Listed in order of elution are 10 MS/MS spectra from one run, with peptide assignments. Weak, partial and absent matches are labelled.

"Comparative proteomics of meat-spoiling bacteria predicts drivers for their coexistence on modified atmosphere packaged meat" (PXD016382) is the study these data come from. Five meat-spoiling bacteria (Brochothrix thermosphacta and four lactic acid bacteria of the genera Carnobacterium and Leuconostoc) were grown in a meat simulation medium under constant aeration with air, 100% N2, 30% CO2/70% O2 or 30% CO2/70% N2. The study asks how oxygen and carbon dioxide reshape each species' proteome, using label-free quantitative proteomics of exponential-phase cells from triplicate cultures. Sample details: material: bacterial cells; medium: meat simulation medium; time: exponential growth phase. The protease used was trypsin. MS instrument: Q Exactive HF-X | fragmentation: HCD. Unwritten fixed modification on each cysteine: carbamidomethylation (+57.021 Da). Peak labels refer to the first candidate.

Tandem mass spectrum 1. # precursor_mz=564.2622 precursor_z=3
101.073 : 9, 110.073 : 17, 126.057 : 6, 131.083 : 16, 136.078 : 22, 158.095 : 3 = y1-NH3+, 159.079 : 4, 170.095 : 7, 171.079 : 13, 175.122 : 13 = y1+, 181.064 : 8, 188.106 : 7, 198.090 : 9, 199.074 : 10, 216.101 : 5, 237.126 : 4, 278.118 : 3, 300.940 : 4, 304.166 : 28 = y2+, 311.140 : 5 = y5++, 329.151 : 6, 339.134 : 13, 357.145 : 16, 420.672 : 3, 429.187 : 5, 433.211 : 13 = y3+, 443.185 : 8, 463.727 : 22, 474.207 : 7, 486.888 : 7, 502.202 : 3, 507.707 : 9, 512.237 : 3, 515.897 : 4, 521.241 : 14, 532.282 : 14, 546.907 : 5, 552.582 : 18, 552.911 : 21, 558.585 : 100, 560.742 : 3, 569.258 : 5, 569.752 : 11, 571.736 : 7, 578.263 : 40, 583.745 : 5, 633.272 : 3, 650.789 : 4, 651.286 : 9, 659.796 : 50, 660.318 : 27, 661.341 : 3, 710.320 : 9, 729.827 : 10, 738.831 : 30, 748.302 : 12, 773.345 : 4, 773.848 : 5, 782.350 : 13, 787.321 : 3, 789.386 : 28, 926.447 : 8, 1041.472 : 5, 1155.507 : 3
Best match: TETSFSERMTSEER isolated at M+1
Chance of being right: 25%

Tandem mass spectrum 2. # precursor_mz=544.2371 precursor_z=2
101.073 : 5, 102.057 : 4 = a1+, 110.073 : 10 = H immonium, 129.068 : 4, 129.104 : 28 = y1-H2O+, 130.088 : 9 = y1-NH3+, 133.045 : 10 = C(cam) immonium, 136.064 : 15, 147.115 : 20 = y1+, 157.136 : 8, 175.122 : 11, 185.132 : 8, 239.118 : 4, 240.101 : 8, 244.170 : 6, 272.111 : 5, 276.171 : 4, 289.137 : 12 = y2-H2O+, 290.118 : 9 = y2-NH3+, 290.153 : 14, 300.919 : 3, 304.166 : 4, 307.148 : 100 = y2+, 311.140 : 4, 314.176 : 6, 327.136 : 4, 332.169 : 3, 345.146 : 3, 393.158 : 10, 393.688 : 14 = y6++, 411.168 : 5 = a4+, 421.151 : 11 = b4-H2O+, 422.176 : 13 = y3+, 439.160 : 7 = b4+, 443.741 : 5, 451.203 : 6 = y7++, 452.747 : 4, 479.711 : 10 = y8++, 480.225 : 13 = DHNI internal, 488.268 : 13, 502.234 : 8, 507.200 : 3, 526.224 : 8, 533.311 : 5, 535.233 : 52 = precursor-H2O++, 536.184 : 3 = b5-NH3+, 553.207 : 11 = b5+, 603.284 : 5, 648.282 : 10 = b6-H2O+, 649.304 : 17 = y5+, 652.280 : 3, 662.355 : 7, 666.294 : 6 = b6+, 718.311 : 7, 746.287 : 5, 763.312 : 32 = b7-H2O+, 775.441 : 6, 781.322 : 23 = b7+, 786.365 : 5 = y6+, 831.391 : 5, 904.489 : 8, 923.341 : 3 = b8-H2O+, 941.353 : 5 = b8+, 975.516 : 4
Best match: EGDHNIDCK
Chance of being right: 99%
Precursor mass error: +18.0 ppm; Share of listed intensity explained: 67%; Bond coverage: 8 of 8; Order taken from the database: none

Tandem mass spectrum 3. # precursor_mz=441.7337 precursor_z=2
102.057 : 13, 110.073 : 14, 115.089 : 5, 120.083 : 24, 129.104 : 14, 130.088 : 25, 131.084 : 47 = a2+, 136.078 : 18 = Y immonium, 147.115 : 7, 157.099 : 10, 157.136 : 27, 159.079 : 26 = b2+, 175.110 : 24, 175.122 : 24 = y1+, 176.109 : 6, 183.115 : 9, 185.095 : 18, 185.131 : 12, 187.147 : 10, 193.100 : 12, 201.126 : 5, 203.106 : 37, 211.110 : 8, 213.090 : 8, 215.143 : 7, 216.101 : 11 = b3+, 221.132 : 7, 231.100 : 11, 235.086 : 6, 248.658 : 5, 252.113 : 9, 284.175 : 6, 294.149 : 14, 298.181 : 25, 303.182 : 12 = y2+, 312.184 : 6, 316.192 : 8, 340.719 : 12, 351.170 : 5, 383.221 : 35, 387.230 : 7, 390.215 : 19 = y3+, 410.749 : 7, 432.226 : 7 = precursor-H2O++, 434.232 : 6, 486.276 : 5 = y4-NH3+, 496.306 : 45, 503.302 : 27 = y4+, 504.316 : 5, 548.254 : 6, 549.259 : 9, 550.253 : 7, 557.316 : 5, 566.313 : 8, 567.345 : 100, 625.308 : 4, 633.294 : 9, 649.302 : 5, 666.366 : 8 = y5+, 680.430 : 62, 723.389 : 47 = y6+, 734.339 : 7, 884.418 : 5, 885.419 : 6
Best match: SAGYLSQR isolated at M+1
Chance of being right: 99%
Share of listed intensity explained: 25%; Bond coverage: 6 of 7; Order taken from the database: S1-A2

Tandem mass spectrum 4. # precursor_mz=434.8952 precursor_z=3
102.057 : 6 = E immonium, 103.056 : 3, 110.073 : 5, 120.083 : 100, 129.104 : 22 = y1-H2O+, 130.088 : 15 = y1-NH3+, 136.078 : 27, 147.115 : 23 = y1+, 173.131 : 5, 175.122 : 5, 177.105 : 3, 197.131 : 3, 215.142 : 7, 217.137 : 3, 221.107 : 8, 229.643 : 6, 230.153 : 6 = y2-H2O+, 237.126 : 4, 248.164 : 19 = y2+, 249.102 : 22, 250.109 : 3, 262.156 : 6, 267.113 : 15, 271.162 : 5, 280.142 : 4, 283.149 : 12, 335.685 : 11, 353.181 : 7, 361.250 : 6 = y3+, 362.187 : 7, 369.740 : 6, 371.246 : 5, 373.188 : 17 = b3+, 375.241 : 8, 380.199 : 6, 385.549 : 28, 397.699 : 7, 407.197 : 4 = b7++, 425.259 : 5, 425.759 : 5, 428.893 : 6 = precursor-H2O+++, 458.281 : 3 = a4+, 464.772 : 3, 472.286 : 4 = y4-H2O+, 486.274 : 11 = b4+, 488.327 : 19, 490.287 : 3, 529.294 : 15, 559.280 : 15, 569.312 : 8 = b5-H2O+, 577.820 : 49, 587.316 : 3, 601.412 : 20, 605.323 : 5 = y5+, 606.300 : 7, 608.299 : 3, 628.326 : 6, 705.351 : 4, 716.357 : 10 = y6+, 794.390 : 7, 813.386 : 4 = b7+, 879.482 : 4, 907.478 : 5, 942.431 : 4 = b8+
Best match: TRDLTE[Dehydrated]DELTK
Chance of being right: 45%
Other contenders: TRDLT[Dehydrated]EDELTK - 40%

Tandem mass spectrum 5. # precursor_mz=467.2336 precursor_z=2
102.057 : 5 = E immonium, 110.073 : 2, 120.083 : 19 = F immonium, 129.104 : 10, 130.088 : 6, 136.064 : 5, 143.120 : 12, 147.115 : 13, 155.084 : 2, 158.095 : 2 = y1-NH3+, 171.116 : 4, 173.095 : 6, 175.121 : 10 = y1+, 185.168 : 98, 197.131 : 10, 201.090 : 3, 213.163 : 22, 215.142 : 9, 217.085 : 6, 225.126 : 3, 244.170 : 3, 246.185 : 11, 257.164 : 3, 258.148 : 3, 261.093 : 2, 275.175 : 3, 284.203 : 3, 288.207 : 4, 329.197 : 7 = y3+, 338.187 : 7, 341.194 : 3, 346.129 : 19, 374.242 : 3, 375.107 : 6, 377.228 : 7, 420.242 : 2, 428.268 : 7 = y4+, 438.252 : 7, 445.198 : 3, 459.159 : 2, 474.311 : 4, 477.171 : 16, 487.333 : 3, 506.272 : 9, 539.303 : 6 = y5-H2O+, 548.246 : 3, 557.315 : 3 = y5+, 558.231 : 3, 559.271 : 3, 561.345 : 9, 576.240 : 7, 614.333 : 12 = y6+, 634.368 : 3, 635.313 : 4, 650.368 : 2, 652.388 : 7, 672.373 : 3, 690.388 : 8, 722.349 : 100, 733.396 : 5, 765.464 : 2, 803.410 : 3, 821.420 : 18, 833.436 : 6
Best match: GDFGEVPGR
Chance of being right: 90%
Precursor mass error: +18.7 ppm; Share of listed intensity explained: 12%; Bond coverage: 5 of 8; Order taken from the database: G1-F3, P7-G8

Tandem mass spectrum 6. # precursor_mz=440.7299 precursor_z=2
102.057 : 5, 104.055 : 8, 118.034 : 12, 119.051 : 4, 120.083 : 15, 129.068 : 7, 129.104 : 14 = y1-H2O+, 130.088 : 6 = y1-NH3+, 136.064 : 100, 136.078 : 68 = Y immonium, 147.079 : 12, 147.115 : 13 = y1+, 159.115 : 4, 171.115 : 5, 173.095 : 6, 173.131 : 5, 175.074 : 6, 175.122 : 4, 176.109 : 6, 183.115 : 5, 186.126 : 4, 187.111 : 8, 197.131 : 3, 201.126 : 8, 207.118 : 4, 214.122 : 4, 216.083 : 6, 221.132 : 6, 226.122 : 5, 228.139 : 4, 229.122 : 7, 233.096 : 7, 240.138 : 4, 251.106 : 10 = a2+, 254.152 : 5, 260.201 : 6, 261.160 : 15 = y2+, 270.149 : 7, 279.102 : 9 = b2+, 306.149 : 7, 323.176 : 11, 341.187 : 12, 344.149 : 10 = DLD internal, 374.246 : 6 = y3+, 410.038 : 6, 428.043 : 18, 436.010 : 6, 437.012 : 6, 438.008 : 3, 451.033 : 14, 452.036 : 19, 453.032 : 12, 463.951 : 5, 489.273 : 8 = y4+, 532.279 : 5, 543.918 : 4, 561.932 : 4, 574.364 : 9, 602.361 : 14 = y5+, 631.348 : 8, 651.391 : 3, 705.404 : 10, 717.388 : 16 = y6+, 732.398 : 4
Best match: YDLDINK
Chance of being right: 99%
Precursor mass error: +13.0 ppm; Share of listed intensity explained: 29%; Bond coverage: 6 of 6; Order taken from the database: none

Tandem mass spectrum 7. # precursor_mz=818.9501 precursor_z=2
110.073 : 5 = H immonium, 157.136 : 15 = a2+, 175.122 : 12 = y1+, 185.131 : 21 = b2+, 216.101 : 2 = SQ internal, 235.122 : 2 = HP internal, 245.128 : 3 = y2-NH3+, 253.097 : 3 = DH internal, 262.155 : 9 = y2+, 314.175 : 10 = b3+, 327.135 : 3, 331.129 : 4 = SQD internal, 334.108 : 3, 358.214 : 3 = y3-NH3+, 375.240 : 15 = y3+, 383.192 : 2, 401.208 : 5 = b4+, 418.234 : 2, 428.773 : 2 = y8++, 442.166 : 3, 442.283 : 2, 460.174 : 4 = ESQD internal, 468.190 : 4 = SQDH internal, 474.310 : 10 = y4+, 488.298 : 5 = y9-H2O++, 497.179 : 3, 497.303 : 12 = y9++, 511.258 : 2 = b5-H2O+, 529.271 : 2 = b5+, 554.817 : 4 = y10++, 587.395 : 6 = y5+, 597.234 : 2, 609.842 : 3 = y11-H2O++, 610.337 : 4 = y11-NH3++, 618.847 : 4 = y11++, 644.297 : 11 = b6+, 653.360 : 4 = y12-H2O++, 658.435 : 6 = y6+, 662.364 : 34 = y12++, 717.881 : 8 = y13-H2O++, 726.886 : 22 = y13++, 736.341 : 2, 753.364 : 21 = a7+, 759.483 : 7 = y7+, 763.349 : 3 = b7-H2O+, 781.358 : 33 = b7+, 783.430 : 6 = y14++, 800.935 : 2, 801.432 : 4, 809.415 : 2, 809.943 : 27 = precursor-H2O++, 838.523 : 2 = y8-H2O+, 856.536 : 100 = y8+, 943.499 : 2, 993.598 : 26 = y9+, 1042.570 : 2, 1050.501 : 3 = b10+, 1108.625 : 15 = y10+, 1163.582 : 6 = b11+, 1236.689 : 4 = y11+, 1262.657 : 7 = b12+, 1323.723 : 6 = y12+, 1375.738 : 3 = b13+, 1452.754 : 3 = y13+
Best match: ALESQDHPTALVLSR
Chance of being right: 99%
Precursor mass error: +16.9 ppm; Share of listed intensity explained: 94%; Bond coverage: 14 of 14; Order taken from the database: none

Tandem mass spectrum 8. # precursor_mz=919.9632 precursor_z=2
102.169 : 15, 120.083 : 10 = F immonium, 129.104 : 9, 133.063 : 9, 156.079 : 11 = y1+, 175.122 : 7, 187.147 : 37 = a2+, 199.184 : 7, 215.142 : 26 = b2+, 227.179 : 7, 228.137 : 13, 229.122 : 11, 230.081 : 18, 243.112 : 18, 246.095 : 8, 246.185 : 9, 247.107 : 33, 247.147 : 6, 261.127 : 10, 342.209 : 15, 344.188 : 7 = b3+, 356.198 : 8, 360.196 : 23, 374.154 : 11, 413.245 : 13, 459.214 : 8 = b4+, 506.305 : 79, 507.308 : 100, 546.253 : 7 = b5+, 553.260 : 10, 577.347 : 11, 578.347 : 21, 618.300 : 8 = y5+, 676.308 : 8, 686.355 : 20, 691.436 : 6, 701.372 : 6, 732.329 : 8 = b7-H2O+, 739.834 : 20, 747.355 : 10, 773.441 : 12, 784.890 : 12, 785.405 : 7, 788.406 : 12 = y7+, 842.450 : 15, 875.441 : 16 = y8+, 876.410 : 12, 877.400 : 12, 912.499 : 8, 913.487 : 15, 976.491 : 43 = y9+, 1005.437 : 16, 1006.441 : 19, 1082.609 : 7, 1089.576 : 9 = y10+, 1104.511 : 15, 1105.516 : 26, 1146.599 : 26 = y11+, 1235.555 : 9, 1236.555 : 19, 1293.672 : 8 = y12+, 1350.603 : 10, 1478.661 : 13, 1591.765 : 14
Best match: TLEDSFGITSGLM[Oxidation]TTIH
Chance of being right: 99%
Precursor mass error: +19.1 ppm; Share of listed intensity explained: 23%; Bond coverage: 11 of 16; Order taken from the database: T1-L2, G11-L12, M13-I16

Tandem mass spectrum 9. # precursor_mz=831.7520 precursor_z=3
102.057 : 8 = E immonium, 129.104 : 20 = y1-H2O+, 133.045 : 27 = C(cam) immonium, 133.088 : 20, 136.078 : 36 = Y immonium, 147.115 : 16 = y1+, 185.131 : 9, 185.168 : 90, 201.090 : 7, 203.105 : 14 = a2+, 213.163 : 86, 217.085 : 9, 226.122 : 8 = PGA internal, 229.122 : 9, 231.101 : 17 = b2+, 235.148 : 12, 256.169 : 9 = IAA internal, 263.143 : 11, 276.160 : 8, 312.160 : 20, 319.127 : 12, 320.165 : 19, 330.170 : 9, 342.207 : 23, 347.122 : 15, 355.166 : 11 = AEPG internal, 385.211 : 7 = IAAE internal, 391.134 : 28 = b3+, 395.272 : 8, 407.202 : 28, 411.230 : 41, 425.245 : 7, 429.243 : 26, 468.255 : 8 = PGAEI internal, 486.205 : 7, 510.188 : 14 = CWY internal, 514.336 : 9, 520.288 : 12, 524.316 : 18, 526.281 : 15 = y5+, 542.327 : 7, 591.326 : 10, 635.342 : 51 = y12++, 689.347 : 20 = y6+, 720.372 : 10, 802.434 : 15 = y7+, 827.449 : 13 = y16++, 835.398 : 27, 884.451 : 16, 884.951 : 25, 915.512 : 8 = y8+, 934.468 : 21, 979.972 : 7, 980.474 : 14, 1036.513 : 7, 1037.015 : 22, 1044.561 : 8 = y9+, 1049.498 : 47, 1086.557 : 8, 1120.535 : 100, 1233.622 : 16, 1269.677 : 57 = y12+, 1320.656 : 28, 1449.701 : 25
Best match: TECWYVIAAEPGAEIIYGHNAK isolated at M+1
Chance of being right: 90%
Share of listed intensity explained: 31%; Bond coverage: 10 of 21; Order taken from the database: T1-E2, W4-V6, I7-E10, P11-A13, G18-A21

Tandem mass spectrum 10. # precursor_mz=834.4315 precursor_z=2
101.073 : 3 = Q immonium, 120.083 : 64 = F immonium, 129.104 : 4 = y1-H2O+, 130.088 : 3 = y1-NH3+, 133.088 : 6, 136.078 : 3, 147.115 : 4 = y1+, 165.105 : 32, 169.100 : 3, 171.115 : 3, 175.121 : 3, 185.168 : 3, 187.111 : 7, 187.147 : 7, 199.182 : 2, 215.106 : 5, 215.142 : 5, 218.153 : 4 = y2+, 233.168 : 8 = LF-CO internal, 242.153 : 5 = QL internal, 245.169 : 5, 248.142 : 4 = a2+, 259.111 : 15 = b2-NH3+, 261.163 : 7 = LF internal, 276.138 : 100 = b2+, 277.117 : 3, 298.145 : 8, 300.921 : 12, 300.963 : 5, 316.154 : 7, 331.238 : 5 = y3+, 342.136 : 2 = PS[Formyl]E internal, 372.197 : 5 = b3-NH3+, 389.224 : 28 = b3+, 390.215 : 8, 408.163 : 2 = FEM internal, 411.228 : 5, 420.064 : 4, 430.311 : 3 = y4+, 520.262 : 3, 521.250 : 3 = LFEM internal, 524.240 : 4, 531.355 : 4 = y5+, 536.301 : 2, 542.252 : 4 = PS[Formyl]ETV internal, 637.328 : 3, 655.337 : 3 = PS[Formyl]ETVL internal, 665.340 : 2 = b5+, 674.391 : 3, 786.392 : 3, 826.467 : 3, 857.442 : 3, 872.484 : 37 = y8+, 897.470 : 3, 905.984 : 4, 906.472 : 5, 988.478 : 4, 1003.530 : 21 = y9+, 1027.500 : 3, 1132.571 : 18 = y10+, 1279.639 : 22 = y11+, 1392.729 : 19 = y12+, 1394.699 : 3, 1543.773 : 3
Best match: FQLFEMPS[Formyl]ETVLAK
Chance of being right: 85%
Precursor mass error: +12.5 ppm; Share of listed intensity explained: 69%; Bond coverage: 10 of 13; Order taken from the database: F1-Q2, P7-E9